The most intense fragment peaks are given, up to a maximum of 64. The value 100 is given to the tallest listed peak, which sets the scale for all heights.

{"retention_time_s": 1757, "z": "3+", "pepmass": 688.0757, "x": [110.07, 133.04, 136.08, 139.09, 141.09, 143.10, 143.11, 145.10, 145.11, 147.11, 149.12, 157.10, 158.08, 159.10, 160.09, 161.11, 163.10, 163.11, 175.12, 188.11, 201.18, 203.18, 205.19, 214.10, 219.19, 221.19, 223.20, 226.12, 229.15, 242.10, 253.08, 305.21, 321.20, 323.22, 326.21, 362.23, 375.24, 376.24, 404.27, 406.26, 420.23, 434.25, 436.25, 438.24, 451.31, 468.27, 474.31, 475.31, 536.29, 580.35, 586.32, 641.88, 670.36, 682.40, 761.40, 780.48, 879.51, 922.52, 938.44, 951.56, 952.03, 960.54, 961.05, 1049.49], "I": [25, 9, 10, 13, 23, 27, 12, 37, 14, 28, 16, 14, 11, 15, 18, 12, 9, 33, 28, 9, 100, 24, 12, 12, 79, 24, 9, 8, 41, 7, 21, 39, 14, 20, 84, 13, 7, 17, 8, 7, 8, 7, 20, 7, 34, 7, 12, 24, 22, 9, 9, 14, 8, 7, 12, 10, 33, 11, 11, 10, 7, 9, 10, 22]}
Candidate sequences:
1. (itraq8)-TSLK(itraq8)EDSLEK(itraq8) | 90%
Theoretical neutral mass: 2061.2086 Da; Explained intensity: 7%; Bond coverage: 4 of 9; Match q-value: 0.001; Protein's organism: Penaeus vannamei; Neutral mass: 2061.205 Da; Stretches of unproven order: S2-D6, S7-L8
Matched peaks:
* 451.31 = y1
* 580.35 = y2
* 780.48 = y4
* 406.26 = b1
* 641.88 = b6 2+
* 682.40 = prec-NH3 3+

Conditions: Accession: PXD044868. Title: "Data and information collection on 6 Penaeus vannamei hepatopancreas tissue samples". Sampled organism(s): Penaeus vannamei. Sample conditions: material: hepatopancreas; treatment: white spot syndrome virus infection; time: 12 h post infection. Proteins were digested with trypsin. The data come from Q Exactive HF.